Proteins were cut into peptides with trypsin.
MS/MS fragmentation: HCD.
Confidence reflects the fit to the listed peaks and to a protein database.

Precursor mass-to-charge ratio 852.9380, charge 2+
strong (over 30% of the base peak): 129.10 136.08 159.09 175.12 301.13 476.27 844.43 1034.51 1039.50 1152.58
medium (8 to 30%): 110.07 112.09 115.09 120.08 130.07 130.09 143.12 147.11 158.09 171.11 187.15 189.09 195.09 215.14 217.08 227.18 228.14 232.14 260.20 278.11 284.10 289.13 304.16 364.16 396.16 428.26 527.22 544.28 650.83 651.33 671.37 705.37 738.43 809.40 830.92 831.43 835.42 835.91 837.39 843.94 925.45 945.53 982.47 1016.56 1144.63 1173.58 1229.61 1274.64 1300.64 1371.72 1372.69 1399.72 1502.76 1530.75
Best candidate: WNITRPQGFEAVMR
Probability: 99%
Competing matches: none found
Modifications: none
Molecular formula: C76H117N23O20S
Theoretical neutral mass: 1703.8566 Da
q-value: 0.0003
Observed mass: 1703.861 Da
Interpreted peaks: 112.09 is imm. R-NH3, 120.08 is imm. F, 143.12 is int AV-CO, 158.09 is y1-NH3, 159.09 is imm. W, 171.11 is int AV, 175.12 is y1, 187.15 is int IT-CO, 215.14 is int IT, 228.14 is int NI, 284.10 is b2-NH3, 289.13 is y2-NH3, 301.13 is b2, 476.27 is y4, 650.83 is b11++, 651.33 is b11++ M+1, 671.37 is b5, 809.40 is y7, 843.94 is p-H2O++, 844.43 is p-NH3++, 1034.51 is y9, 1173.58 is y10-NH3, 1229.61 is b10, 1274.64 is y11-NH3, 1300.64 is b11, 1371.72 is a12, 1399.72 is b12, 1502.76 is a13, 1530.75 is b13